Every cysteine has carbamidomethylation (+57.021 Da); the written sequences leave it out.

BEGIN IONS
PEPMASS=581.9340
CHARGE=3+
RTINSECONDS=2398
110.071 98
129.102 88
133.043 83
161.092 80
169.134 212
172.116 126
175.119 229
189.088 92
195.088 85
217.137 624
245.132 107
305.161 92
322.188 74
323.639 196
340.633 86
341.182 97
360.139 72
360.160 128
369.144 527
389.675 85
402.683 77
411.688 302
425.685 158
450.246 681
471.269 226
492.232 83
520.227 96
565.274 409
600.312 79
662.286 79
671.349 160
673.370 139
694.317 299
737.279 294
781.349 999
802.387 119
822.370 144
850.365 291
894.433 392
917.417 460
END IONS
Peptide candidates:
1. TSHGHCGLLSEN(deam)GAFR | firm
Mods: deamidation on N12 | Chemical formula: C72H110N24O25S | Intensity explained: 62% | Cleavages seen: 11 of 15 | Protein match: Delta-aminolevulinic acid dehydratase (ALAD, P13716) | Residues whose order the peaks leave open: T1-S2, H3-H5, G13-A14
Explained peaks: y7 = 781.35; y4 = 450.25; b7^2 = 369.14; y5 = 565.27; y8 = 894.43; y6 = 694.32; b7 = 737.28; b8 = 850.37; y1 = 175.12; b8^2 = 425.69; a8 = 822.37; imm H = 110.07; b5 = 520.23; y2-NH3 = 305.16; b2 = 189.09; b6^2 = 340.63; int. HG = 195.09; imm C(cam) = 133.04; a5 = 492.23; a2 = 161.09; y2 = 322.19; b7-H2O^2 = 360.14

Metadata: Biological source: Homo sapiens. Recorded for this sample: clinical group: histologically normal; time: adult; material: frontal cortex; extract: basic reversed-phase peptide fractionation; method: basic reversed-phase fractionation, LTQ Orbitrap Elite; fraction: 03. Tandem mass spectra were obtained by HCD.